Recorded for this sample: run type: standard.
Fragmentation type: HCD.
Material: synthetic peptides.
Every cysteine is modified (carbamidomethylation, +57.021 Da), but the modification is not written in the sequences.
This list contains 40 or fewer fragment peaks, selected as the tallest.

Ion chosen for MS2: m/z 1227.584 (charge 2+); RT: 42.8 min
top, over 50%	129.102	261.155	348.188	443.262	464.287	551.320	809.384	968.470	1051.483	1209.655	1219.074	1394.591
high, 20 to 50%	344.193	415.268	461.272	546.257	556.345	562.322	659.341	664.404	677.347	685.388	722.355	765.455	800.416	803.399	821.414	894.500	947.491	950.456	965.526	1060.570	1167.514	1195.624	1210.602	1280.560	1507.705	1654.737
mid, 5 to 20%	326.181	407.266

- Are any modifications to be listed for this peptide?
  Nope.

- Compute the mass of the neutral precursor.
  In daltons, 2453.153, from (m/z − 1.00728) × 2.

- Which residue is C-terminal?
  It is lysine (K).

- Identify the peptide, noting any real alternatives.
  SAKGVLEDFLNNDNQSCTLSGGK
Reliability: very strong

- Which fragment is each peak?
  129.102 = y1-H2O+, 261.155 = y3+, 326.181 = b4-H2O+, 344.193 = b4+, 348.188 = y4+, 415.268 = a5+, 443.262 = b5+, 461.272 = y5+, 556.345 = b6+, 562.322 = y6+, 685.388 = b7+, 722.355 = y7+, 800.416 = b8+, 809.384 = y8+, 947.491 = b9+, 1051.483 = y10+, 1060.570 = b10+, 1219.074 = precursor-NH3++, 1280.560 = y12+, 1394.591 = y13+, 1507.705 = y14+, 1654.737 = y15+

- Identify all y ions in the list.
  y3, y4, y5, y6, y7, y8, y10, y12, y13, y14 and y15.

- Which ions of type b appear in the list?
  b4, b5, b6, b7, b8, b9 and b10.

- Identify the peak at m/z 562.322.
  The peak at m/z 562.322 is the ion y6+, which here means the last 6 residues (TLSGGK), charge 1+.